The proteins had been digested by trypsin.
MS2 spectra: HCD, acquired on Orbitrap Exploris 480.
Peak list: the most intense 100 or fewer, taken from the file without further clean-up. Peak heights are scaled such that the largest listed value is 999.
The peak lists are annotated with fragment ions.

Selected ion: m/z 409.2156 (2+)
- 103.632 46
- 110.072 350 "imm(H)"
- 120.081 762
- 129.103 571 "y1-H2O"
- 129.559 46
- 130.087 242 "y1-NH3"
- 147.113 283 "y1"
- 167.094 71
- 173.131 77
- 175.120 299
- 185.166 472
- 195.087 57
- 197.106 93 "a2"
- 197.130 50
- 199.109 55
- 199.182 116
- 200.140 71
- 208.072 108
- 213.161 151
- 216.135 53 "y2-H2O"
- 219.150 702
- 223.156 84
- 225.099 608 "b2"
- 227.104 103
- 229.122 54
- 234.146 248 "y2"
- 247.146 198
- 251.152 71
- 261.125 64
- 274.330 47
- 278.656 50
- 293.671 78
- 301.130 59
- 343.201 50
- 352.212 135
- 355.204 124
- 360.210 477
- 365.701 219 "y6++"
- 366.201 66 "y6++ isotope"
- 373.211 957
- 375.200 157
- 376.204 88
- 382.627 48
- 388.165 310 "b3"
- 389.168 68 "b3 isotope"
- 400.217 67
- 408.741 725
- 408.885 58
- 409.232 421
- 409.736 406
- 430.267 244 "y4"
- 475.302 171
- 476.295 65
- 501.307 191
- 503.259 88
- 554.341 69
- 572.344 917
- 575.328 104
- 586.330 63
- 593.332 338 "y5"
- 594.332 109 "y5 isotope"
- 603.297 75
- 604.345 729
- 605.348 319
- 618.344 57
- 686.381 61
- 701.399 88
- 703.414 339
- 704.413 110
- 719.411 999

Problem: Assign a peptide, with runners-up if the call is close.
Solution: SHYPVSK
Match probability: 99%
Probably co-isolated: VFAKPEK [z=2] - b2 247.146, y3 373.211, y4 501.307, y5 572.344, y6 719.411